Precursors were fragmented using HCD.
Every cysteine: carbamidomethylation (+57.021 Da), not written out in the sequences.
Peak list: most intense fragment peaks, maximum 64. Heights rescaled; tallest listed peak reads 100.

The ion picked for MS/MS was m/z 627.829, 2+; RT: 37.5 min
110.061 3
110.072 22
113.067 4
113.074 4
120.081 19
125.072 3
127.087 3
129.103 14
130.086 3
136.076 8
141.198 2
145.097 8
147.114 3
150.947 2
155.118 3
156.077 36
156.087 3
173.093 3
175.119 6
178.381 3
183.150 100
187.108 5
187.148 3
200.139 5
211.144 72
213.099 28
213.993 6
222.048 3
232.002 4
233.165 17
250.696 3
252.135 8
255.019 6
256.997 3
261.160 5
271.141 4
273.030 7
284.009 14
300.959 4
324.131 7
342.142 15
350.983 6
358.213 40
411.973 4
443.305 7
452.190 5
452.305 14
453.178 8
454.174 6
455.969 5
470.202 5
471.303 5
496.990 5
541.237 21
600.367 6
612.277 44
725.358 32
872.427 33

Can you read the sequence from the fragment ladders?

Precursor (2+) at m/z 627.829: neutral mass 1253.643 Da.

y series read C-terminus first; origin at water plus a proton (19.018):
y1 156.077: +137.059 = H
y2 213.099: +57.022 = G
y3 342.142: +129.043 = E
y4 470.202: +128.060 = Q
y5 541.237: +71.035 = A
y6 612.277: +71.040 = A
y7 725.358: +113.081 = L/I
y8 872.427: +147.069 = F
From the final y ion to the whole peptide (MH+): 382.22 = a gap that this step does not resolve

The steps fix [382.22 Da]FLAAQEGH, where a mass stands for residues that they leave open. L = Leu or Ile.

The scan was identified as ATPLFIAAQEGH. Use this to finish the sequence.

ATPL accounts for the 382.22 gap (calc. 382.222).
The whole peptide comes to 1253.640 Da, against 1253.643 measured.

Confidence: 99%
Annotated peaks:
ion	m/z
immonium H	110.072
immonium F	120.081
a2	145.097
y1	156.077
b2	173.093
PL-CO internal	183.150
PL internal	211.144
y2	213.099
LF-CO internal	233.165
b3-H2O	252.135
LF internal	261.160
AAQ internal	271.141
y3-H2O	324.131
y3	342.142
PLF internal	358.213
y4-H2O	452.190
y4-NH3	453.178
y4	470.202
y5	541.237
y6	612.277
y7	725.358
y8	872.427